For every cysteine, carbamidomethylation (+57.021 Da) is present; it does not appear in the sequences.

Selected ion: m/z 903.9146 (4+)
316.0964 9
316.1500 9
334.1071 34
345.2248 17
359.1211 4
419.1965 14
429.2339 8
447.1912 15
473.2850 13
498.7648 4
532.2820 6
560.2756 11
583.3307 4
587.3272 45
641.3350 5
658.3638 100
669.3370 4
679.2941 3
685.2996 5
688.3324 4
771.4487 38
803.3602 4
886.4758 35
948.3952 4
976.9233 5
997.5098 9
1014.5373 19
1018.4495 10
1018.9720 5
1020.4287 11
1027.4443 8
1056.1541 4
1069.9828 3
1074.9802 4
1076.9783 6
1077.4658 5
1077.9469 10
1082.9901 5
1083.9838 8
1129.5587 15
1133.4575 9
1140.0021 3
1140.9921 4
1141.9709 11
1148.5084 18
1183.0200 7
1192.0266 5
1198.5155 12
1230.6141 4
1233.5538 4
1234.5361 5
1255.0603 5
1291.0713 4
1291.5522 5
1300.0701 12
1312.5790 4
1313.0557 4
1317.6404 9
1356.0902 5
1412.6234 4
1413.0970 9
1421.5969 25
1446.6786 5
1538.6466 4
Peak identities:
345.2248,y3 +IRG
473.2850,y4 +Q
587.3272,y5 +N
658.3638,y6 +A
771.4487,y7 +I
886.4758,y8 +D
1014.5373,y9 +Q
1129.5587,y10 +D
1230.6141,y11 +T
1317.6404,y12 +S
1446.6786,y13 +E
334.1071,b3 +MSD
447.1912,b4 +L
560.2756,b5 +L
688.3324,b6 +Q
803.3602,b7 +D
1538.6466,b13
641.3350,y6-NH3
997.5098,y9-NH3
498.7648,y9-H2O²⁺
316.0964,b3-H2O
419.1965,a4
532.2820,a5
316.1500,int SDL
359.1211,int DQD
429.2339,int SDLL
Plausible peptides:
  MSDLLQDVNQQLDQTANTLESTDQDIANQIRG and a calcium ion in place of two protons (+37.947 Da), position not fixed by the fragments [fairly confident, 90%]
Protein match: Protein YukE (yukE, C0SP85)
Location: 66-97
Protein's organism: Bacillus subtilis
Precursor neutral mass: 3611.629 Da

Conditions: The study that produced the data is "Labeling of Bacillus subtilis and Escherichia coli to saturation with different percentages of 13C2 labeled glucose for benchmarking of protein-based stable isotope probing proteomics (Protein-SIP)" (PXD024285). Species in the dataset: Escherichia coli and Bacillus subtilis subsp. subtilis 6051-HGW. Enzyme used for proteolysis: trypsin. Setup: Q Exactive Plus, HCD.